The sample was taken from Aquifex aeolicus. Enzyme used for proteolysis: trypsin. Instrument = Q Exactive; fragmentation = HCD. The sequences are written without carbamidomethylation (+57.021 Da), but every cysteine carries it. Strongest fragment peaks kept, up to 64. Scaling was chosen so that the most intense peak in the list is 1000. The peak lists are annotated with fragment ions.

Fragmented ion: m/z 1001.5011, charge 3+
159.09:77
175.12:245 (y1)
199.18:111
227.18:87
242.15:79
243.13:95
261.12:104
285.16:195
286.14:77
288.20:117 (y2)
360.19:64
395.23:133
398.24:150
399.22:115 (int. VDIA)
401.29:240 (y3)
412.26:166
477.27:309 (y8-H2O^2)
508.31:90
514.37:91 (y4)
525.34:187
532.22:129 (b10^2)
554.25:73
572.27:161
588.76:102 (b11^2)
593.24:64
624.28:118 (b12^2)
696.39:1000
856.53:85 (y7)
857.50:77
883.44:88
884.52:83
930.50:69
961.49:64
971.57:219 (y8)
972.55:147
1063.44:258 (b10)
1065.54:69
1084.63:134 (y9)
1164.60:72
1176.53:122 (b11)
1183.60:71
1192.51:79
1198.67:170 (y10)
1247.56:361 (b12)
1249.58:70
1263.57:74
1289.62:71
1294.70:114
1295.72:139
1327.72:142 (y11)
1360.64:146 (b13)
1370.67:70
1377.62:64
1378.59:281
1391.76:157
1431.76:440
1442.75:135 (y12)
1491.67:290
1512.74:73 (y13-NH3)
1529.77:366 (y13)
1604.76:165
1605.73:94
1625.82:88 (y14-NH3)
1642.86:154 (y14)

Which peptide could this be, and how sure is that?
GTHTSYSDVDIAILSDENIDNDLILLR, high, 99%

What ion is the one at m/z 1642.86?
The ion at m/z 1642.86 is y14, corresponding to the last 14 residues (LSDENIDNDLILLR), charge 1+.

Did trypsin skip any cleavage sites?
Zero.